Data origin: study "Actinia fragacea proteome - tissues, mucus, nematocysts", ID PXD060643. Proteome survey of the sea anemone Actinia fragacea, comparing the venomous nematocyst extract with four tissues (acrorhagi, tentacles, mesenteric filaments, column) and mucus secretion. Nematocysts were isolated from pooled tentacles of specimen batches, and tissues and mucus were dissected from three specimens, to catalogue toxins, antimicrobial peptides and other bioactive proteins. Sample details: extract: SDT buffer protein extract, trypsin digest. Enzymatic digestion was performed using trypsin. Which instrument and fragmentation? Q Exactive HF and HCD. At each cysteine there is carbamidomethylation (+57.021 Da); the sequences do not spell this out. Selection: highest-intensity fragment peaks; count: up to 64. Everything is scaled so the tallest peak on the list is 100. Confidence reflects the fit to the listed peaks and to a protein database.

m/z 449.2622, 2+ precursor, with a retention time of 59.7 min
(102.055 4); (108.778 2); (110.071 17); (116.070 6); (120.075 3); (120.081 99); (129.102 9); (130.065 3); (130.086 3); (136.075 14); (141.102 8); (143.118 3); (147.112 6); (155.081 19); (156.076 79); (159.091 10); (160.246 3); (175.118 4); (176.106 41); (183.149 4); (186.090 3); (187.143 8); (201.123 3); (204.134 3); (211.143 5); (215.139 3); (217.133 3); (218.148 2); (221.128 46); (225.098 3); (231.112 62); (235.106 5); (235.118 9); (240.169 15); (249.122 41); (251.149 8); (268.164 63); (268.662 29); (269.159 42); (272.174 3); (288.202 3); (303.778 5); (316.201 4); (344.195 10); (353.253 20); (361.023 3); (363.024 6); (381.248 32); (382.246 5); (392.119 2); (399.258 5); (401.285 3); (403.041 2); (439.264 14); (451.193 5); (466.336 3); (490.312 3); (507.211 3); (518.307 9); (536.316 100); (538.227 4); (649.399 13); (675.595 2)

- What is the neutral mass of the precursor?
  The value is 896.510 Da, the product of (m/z − 1.00728) and 2.

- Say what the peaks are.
  immonium H: 110.071
immonium F: 120.081
int(PG): 155.081
y1+: 156.076
int(IP-CO): 183.149
int(TI-CO): 187.143
int(IP): 211.143
int(TI): 215.139
a2+: 221.128
b2-H2O+: 231.112
b2+: 249.122
y2-H2O+: 251.149
int(IPG): 268.164
y5++: 268.662
y2+: 269.159
b3-H2O+: 344.195
int(IPGI): 381.248
y3+: 382.246
y4+: 439.264
y5+: 536.316
y6+: 649.399

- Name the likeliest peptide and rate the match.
  FTIPGILH (confident, 99%)

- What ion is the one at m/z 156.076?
  The ion y1+ gives the peak at m/z 156.076; it corresponds to the last residue (H), charge 1+.

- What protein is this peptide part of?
  Striatin-like (LOC116294898, A0A6P8I0P0, Actinia tenebrosa), residues 29 to 36.